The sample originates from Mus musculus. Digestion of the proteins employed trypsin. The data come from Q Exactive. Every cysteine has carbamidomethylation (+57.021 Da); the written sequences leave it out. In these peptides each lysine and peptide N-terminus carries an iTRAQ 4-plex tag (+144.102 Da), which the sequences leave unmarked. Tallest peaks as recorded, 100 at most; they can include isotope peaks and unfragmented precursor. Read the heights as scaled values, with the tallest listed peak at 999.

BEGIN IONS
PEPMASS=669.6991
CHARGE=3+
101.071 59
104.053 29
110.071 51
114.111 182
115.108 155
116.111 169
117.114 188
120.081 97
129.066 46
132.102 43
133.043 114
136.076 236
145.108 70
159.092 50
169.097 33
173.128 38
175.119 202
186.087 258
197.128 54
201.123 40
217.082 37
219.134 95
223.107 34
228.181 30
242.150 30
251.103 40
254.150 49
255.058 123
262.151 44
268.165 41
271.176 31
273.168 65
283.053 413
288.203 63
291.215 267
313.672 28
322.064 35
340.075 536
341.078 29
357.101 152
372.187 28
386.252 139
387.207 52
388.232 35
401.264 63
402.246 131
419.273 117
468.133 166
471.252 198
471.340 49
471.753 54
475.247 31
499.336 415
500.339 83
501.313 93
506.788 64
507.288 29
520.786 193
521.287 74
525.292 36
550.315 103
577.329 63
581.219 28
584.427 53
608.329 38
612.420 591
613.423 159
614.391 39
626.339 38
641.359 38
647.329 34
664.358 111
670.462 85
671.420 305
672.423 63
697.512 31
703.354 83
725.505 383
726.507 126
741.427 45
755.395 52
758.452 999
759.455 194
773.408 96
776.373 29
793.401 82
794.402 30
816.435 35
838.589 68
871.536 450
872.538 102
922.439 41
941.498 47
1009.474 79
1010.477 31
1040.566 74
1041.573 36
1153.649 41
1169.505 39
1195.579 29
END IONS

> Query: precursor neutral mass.
From (m/z − 1.00728) × 3 we get 2006.075 Da.

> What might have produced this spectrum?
{"QLLLLLCSEENMQK": "99%"}

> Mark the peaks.
b4 612.420
b3 499.336
b5 725.505
y1 291.215
reporter ion 117.114
reporter ion 114.111
reporter ion 116.111
b4+i 613.423
reporter ion 115.108
b2 386.252
y2-NH3 402.246
b5+i 726.507
y2 419.273
immonium C(cam) 133.043
y4 664.358
y3 550.315
b3+i 500.339
y5 793.401
y7 1009.474
tag ion 145.108
b6 838.589
b1 273.168
y2-H2O 401.264
immonium Q 101.071
a4 584.427
LLC internal 387.207
a3 471.340
y6 922.439
y8 1169.505
y4-NH3 647.329
y7+i 1010.477
a5 697.512
y5+i 794.402
y5-NH3 776.373
immonium M 104.053

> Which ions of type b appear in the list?
b1, b2, b3, b4, b5 and b6.

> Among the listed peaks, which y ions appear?
y1, y2, y3, y4, y5, y6, y7 and y8.

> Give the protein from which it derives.
Leucine-rich PPR motif-containing protein, mitochondrial (Lrpprc, Q6PB66), residues 683 to 696.

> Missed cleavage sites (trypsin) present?
The peptide contains none.